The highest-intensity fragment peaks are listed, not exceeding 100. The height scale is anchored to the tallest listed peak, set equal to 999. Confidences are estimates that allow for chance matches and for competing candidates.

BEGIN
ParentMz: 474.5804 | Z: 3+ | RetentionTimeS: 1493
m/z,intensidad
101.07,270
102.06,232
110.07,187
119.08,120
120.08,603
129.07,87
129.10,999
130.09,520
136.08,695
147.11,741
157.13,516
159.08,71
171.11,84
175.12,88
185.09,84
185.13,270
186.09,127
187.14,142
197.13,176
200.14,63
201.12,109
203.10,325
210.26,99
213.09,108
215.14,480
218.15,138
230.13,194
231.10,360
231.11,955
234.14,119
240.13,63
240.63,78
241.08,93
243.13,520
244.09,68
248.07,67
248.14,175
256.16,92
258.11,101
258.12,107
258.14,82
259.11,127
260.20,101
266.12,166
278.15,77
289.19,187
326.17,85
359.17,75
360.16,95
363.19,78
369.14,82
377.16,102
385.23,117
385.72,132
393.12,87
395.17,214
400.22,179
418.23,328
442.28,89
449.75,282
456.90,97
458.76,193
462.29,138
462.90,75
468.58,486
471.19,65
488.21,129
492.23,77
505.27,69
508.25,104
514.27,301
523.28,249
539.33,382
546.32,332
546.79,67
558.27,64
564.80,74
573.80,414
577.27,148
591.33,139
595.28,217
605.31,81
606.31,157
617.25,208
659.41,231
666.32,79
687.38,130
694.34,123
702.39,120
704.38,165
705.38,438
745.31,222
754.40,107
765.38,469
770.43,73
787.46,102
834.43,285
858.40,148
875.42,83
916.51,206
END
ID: QFTEEQLKEAAK
Match confidence: confident, 99%
Formula: C62H100N16O22
Monoisotopic mass: 1420.7198 Da
Mass error: -0.3 ppm
Share of listed intensity explained: 44%
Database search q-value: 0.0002
From protein: Myophilin-like isoform X1 (LOC116302598, A0A6P8IMJ4)
Fragment matches:
m/z 101.07: a1
m/z 102.06: imm. E
m/z 120.08: imm. F
m/z 129.10: y1-18
m/z 130.09: y1-17
m/z 147.11: y1
m/z 200.14: y2-18
m/z 201.12: y2-17
m/z 218.15: y2
m/z 248.14: a2
m/z 258.12: b2-18
m/z 259.11: b2-17
m/z 289.19: y3
m/z 359.17: b3-18
m/z 360.16: b3-17
m/z 385.23: y7-18^2
m/z 385.72: y7-17^2
m/z 400.22: y4-18
m/z 418.23: y4
m/z 449.75: y8-18^2
m/z 458.76: y8^2
m/z 468.58: p-18^3
m/z 488.21: b4-18
m/z 514.27: y9-18^2
m/z 523.28: y9^2
m/z 546.32: y5
m/z 558.27: b9-18^2
m/z 564.80: y10-18^2
m/z 573.80: y10^2
m/z 617.25: b5-18
m/z 659.41: y6
m/z 745.31: b6-18
m/z 770.43: y7-17
m/z 787.46: y7
m/z 858.40: b7-18
m/z 916.51: y8

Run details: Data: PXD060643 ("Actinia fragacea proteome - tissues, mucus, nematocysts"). Derived from Actinia fragacea. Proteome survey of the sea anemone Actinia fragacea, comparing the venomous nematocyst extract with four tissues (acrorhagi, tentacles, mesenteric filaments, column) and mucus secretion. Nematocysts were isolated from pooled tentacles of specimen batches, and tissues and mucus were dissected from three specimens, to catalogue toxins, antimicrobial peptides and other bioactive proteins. Conditions of this sample: extract: SDT buffer protein extract, trypsin digest. Digestion protease: trypsin. Tandem mass spectra were obtained on Q Exactive HF.